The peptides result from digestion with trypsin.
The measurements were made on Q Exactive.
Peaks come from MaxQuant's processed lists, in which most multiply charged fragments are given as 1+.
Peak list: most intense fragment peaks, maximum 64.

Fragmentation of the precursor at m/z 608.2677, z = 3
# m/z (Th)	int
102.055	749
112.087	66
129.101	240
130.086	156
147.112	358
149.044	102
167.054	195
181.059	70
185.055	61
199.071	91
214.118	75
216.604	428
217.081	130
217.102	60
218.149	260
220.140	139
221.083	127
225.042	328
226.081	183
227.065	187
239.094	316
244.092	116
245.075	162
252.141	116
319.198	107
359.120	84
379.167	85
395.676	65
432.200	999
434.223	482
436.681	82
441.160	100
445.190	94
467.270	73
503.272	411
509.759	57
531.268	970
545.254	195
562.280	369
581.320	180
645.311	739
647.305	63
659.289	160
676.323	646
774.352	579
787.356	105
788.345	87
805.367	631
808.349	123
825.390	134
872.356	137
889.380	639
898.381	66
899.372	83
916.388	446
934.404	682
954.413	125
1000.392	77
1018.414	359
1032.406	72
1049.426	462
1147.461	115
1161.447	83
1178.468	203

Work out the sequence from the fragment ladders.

The precursor is at m/z 608.2677, its charge is 3+, and its neutral mass is 1821.781 Da.

y-ion ladder, read starting at the C-terminus, from H2O plus a proton (19.018):
y1 147.112: +128.094 = K
y2 218.149: +71.037 = A
y3 319.198: +101.049 = T
y4 434.223: +115.025 = D
y5 562.280: +128.057 = Q
y6 676.323: +114.043 = N
y7 805.367: +129.044 = E
y8 934.404: +129.037 = E
y9 1049.426: +115.022 = D
y10 1178.468: +129.042 = E
Beyond the last y ion, up to the whole peptide (MH+): 644.32 = a stretch of undetermined residues

b ions read from the N-terminal end; the starting point is a proton (1.007):
b(n) 432.200: +431.193 = a stretch of undetermined residues
b(n) 531.268: +99.068 = V
b(n) 645.311: +114.043 = N
b(n) 774.352: +129.041 = E
b(n) 889.380: +115.028 = D
b(n) 1018.414: +129.034 = E
b(n) 1147.461: +129.047 = E

Together the steps give (431.193 Da)VNEDEENQDTAK, with each open stretch written as its mass.

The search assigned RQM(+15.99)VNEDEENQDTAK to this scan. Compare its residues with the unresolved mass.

431.193 Da is RQM(+15.99), whose residues add up to 431.195.
Whole peptide: calculated 1821.780 Da, measured 1821.781.

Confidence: 0.99
Identified fragments:
ion	m/z
immonium E	102.055
immonium R-NH3	112.087
y1-H2O	129.101
y1-NH3	130.086
y1	147.112
internal DT-H2O	199.071
internal VN	214.118
b3^2	216.604
internal DT	217.081
y2	218.149
internal NE-H2O	226.081
internal ED-H2O	227.065
internal NE	244.092
internal ED	245.075
y3	319.198
internal NED	359.120
b6-NH3^2	379.167
b3	432.200
y4	434.223
b7-NH3^2	436.681
b7^2	445.190
b4-CH4SO	467.270
a4	503.272
b4	531.268
y5-NH3	545.254
y5	562.280
b5	645.311
y6-NH3	659.289
y6	676.323
b6	774.352
y7-H2O	787.356
y7-NH3	788.345
y7	805.367
b7-NH3	872.356
b7	889.380
y8-H2O	916.388
y8	934.404
b8	1018.414
y9-NH3	1032.406
y9	1049.426
b9	1147.461
y10-NH3	1161.447
y10	1178.468